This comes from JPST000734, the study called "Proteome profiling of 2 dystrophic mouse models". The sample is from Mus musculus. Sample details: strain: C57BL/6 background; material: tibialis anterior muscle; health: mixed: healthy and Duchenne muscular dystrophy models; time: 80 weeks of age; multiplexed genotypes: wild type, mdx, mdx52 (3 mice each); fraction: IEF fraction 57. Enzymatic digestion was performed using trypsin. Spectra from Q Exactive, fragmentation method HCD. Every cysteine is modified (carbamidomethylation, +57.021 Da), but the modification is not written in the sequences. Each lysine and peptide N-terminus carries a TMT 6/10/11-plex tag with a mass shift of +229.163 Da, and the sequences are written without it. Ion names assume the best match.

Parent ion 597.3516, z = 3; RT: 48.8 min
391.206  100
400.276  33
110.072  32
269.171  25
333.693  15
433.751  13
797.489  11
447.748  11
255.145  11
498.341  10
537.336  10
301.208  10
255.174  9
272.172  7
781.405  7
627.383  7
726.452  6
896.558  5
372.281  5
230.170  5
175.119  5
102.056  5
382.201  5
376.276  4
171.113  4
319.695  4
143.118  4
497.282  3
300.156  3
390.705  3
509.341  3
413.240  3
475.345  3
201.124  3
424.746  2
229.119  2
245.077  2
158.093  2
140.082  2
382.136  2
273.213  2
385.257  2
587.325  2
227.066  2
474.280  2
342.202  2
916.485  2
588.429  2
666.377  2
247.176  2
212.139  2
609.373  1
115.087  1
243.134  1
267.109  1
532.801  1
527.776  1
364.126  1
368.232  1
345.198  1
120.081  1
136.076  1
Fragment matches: 175.119 -> y1, 272.172 -> y2, 385.257 -> y3, 498.341 -> y4, 627.383 -> y5, 726.452 -> y6, 797.489 -> y7, 896.558 -> y8, 301.208 -> b1, 400.276 -> b2, 537.336 -> b3, 269.171 -> b3++, 666.377 -> b4, 333.693 -> b4++, 781.405 -> b5, 391.206 -> b5++, 447.748 -> b6++, 497.282 -> b7++, 532.801 -> b8++, 158.093 -> y1-NH3, 255.145 -> y2-NH3, 368.232 -> y3-NH3, 609.373 -> y5-H2O, 382.201 -> b5-H2O++, 273.213 -> a1, 372.281 -> a2, 509.341 -> a3, 143.118 -> internal-VA-CO, 171.113 -> internal-VA, 201.124 -> internal-DI-CO, 227.066 -> internal-ED-H2O, 229.119 -> internal-DI, 243.134 -> internal-EL, 245.077 -> internal-ED, 267.109 -> internal-HE, 300.156 -> internal-AVE, 342.202 -> internal-VEL, 364.126 -> internal-HED-H2O, 382.136 -> internal-HED, 413.240 -> internal-AVEL, 102.056 -> E immonium, 110.072 -> H immonium, 230.170 -> cleaved tag
Best candidate: AVHEDIVAVELLPR, very high
Modified residues: only the fixed ones
Chemical formula: C78[13C]4H137N20[15N]O23
Share of listed intensity explained: 87%
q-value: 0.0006
From protein: Exosome complex exonuclease RRP44 (Dis3, Q9CSH3)
Position in protein: 286-299
Stretches of unproven order: none